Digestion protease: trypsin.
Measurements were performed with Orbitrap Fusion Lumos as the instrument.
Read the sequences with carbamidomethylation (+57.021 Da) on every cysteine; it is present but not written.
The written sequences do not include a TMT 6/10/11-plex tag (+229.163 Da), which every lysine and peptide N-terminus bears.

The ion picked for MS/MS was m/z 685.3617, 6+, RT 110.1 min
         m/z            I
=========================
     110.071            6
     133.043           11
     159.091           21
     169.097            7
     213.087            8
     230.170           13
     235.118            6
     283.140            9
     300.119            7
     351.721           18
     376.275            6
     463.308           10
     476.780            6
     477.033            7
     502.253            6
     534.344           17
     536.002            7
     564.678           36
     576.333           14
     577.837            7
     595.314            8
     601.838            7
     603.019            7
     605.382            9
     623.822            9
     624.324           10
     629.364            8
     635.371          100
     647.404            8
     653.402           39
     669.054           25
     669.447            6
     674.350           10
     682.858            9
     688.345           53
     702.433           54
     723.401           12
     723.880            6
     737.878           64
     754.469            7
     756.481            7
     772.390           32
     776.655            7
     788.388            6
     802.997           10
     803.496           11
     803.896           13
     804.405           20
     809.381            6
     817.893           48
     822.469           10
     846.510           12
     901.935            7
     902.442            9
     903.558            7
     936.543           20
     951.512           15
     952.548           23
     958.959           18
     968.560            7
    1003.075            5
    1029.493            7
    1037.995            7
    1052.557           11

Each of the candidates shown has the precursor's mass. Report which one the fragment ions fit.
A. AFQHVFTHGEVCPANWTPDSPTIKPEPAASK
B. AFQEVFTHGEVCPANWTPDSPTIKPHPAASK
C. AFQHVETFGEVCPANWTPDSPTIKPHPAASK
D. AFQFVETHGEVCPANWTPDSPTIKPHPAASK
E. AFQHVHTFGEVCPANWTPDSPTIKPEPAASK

D

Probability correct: 0.99
Assignments: [(376.275, "y1"), (463.308, "y2"), (534.344, "y3"), (605.382, "y4"), (702.433, "y5"), (351.721, "y5 2+"), (936.543, "y7"), (647.404, "y8 2+"), (754.469, "y10 2+"), (802.997, "y11 2+"), (846.510, "y12 2+"), (564.678, "y12 3+"), (603.019, "y13 3+"), (952.548, "y14 2+"), (635.371, "y14 3+"), (1003.075, "y15 2+"), (669.054, "y15 3+"), (576.333, "b3"), (723.401, "b4"), (822.469, "b5"), (951.512, "b6"), (1052.557, "b7"), (595.314, "b8 2+"), (623.822, "b9 2+"), (688.345, "b10 2+"), (737.878, "b11 2+"), (817.893, "b12 2+"), (901.935, "b14 2+"), (958.959, "b15 2+"), (809.381, "b12-NH3 2+"), (169.097, "internal PA"), (213.087, "internal PD"), (235.118, "internal PH"), (283.140, "internal PAN"), (300.119, "internal PDS"), (669.447, "internal PTIK"), (903.558, "internal PTIKPH"), (110.071, "H immonium"), (133.043, "C(cam) immonium"), (159.091, "W immonium"), (230.170, "cleaved tag"), (624.324, "b9 2+ 13C"), (803.496, "y11 2+ 13C"), (902.442, "b14 2+ 13C")]